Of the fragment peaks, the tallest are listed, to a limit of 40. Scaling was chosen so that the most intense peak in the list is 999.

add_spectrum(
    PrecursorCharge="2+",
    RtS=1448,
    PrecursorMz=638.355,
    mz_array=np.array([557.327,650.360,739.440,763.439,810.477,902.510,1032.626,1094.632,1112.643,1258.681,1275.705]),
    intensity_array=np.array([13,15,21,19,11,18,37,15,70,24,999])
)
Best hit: NELRLIAQRY
Estimated probability: 90%
Lower-ranked matches: none
PTMs: none | Share of listed intensity explained: 91% | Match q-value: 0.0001 | Measured neutral mass: 1274.695 Da | Order not shown by the fragments: N1-E2, L3-R4, Q8-R9
Ion assignments:
650.360 → y5
763.439 → y6
1032.626 → y8
739.440 → b6
810.477 → b7
1094.632 → b9
902.510 → y7-NH3
1275.705 → parent

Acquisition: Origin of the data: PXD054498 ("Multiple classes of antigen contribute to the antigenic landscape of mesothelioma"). The analysed material came from Homo sapiens. Conditions of this sample: material: pleural effusion cells; clinical group: epithelioid malignant pleural mesothelioma; extract: HLA class I peptides (W6/32 immunoprecipitation). A protease was not used on the sample before the peptides were measured. Data were collected on Bruker Daltonics timsTOF series.